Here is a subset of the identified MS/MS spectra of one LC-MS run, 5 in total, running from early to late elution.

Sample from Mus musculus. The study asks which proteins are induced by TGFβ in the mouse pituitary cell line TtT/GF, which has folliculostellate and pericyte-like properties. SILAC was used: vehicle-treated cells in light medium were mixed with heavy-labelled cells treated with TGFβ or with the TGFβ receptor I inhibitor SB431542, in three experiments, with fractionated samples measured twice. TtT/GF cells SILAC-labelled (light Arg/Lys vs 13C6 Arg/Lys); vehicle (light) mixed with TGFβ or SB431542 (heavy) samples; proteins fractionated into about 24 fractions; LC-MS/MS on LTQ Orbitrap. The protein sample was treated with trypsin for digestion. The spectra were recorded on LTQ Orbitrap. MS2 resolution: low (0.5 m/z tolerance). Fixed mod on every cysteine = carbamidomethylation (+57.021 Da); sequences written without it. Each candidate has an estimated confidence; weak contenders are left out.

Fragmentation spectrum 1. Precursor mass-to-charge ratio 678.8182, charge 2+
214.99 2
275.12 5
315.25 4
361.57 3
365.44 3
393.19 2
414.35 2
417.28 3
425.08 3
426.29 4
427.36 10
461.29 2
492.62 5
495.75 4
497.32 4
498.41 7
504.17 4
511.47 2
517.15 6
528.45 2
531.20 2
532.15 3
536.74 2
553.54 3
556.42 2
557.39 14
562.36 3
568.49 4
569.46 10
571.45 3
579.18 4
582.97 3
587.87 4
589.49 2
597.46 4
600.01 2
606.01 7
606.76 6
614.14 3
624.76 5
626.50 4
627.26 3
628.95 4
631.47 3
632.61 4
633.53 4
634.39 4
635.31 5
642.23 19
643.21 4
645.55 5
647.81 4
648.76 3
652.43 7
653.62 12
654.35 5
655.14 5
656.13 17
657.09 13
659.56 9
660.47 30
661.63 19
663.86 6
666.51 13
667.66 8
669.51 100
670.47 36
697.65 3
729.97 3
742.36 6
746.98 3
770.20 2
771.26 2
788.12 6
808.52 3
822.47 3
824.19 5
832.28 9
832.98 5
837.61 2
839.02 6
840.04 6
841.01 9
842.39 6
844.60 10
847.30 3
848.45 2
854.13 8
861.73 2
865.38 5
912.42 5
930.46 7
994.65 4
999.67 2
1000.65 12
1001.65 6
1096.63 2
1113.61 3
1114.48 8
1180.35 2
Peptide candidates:
1) LENCGITAANCK(+6), firm, 99%
Intensity explained: 12%
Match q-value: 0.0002
Marked peaks: [(557.39, "b5-NH3+"), (1000.65, "y9+"), (427.36, "y3+"), (569.46, "y5+"), (1114.48, "y10+"), (652.43, "y6-H2O+"), (498.41, "y4+"), (1001.65, "y9+ isotope"), (556.42, "b5-H2O+"), (1096.63, "y10-H2O+")]

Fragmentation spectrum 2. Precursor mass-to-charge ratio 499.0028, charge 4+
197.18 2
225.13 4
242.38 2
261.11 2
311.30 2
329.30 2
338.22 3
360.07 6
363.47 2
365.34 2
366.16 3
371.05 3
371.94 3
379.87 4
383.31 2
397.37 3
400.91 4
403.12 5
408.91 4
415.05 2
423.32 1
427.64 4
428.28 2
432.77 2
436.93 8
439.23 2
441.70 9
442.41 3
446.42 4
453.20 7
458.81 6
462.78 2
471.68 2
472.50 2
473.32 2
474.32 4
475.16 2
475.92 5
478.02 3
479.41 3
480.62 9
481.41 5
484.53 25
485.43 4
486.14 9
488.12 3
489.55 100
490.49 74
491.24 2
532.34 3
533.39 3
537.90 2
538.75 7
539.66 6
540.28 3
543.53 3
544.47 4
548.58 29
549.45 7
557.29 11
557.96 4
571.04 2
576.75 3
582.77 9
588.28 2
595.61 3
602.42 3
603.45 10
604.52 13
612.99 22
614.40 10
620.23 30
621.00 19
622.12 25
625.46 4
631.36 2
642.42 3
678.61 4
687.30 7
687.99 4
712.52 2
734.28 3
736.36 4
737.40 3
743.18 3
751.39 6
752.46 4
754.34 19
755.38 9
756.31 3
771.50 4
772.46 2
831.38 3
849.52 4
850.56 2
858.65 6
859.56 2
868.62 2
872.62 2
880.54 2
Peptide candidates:
1) K(+6)LDQEMEQLNHHTTTR(+6), firm, 99%
Intensity explained: 15%
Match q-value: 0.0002
Marked peaks: [(620.23, "b5+"), (622.12, "y10++"), (612.99, "y10-H2O++"), (557.29, "y9++"), (582.77, "y14+++"), (751.39, "b6+"), (491.24, "b4+")]

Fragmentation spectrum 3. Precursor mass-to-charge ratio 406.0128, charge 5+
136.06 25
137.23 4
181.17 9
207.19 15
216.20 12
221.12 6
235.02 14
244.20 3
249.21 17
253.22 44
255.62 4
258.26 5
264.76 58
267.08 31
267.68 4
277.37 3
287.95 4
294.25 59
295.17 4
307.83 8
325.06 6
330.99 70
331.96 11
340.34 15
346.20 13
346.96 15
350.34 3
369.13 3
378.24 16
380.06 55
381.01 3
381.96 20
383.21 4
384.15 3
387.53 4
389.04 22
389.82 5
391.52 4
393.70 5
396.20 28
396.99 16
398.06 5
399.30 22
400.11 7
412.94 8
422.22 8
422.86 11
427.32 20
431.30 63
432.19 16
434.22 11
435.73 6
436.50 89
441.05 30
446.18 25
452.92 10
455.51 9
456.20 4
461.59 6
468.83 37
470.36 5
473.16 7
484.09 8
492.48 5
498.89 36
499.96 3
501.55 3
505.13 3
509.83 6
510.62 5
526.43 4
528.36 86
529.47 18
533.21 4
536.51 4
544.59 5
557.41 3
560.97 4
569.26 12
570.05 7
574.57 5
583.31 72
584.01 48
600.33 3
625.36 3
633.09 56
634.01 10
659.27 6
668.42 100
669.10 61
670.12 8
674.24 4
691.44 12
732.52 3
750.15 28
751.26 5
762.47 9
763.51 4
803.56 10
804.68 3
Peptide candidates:
1) HEEHER(+6)PPFVAYPHLR(+6), firm, 99%
Intensity explained: 46%
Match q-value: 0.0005
Marked peaks: [(668.42, "b11++"), (528.36, "y4+"), (583.31, "b9++"), (431.30, "y3+"), (294.25, "y2+"), (264.76, "y4++"), (633.09, "b10++"), (498.89, "y12+++"), (267.08, "b2+ or b4++"), (396.20, "b3+"), (750.15, "b12++"), (136.06, "Y immonium"), (381.96, "y6++"), (529.47, "y4+ isotope"), (378.24, "b3-H2O+"), (432.19, "y3+ isotope"), (346.20, "y5++"), (691.44, "y5+"), (216.20, "y3++"), (181.17, "y1+"), (762.47, "y6+"), (412.94, "b6++"), (509.83, "b8++"), (533.21, "b4+"), (763.51, "y6+ isotope")]

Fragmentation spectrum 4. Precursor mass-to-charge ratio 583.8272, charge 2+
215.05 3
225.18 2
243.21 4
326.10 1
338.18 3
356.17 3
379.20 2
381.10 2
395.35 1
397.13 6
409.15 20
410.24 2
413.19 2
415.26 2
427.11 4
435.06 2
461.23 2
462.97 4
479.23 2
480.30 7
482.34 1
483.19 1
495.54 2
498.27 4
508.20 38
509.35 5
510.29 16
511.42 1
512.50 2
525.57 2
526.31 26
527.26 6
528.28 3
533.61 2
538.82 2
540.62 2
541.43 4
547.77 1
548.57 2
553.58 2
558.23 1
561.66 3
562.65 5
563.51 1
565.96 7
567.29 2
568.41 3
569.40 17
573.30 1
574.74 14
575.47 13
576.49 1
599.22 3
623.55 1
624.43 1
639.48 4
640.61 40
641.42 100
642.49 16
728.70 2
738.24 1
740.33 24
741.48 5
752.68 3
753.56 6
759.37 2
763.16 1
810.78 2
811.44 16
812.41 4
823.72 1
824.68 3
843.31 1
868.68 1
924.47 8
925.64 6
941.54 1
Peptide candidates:
1) ELLAVPNNYK(+6), firm, 99%
Intensity explained: 49%
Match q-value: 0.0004
Marked peaks: [(641.42, "y5+"), (526.31, "b5+ or y4-H2O+"), (740.33, "y6+"), (409.15, "b4-H2O+"), (811.44, "y7+"), (642.49, "y5+ isotope"), (574.74, "precursor-H2O++"), (924.47, "y8+"), (741.48, "y6+ isotope"), (498.27, "a5+"), (243.21, "b2+"), (427.11, "b4+"), (812.41, "y7+ isotope"), (338.18, "b3-H2O+"), (215.05, "a2+"), (356.17, "b3+"), (410.24, "b4-H2O+ isotope")]

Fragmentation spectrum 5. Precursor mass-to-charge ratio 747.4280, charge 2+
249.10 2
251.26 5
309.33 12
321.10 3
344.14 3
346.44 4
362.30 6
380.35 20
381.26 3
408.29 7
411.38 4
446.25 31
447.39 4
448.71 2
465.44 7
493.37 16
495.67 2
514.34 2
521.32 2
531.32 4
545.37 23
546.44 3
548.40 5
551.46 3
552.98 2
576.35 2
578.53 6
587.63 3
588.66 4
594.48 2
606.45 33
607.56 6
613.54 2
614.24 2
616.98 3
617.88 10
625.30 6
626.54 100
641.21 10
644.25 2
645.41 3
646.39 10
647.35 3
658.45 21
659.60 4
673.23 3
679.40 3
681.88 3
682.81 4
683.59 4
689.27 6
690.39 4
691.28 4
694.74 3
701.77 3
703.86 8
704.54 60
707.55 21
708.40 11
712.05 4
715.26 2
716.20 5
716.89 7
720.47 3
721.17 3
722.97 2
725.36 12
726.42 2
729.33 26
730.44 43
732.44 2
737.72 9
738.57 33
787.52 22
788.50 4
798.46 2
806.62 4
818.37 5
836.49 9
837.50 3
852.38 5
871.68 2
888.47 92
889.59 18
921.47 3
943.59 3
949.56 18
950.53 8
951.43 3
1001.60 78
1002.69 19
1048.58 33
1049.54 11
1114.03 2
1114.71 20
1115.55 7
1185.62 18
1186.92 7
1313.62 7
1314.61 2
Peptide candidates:
1) LEHLITELVHQR(+6), firm, 99%
Intensity explained: 65%
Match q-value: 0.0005
Marked peaks: [(626.54, "y10++"), (888.47, "y7+"), (1001.60, "y8+"), (738.57, "precursor-H2O++"), (606.45, "b5+"), (1048.58, "b9+"), (446.25, "y3+"), (545.37, "y4+"), (787.52, "y6+"), (707.55, "b6+"), (658.45, "y5+"), (1114.71, "y9+"), (380.35, "b3+"), (1002.69, "y8+ isotope"), (1185.62, "b10+"), (889.59, "y7+ isotope"), (949.56, "b8+"), (493.37, "b4+"), (309.33, "y2+"), (708.40, "b6+ isotope"), (1049.54, "b9+ isotope"), (836.49, "b7+"), (950.53, "b8+ isotope"), (1115.55, "y9+ isotope"), (1313.62, "b11+"), (607.56, "b5+ isotope"), (362.30, "b3-H2O+"), (447.39, "y3+ isotope"), (788.50, "y6+ isotope"), (659.60, "y5+ isotope"), (837.50, "b7+ isotope"), (546.44, "y4+ isotope"), (381.26, "b3+ isotope"), (1314.61, "b11+ isotope")]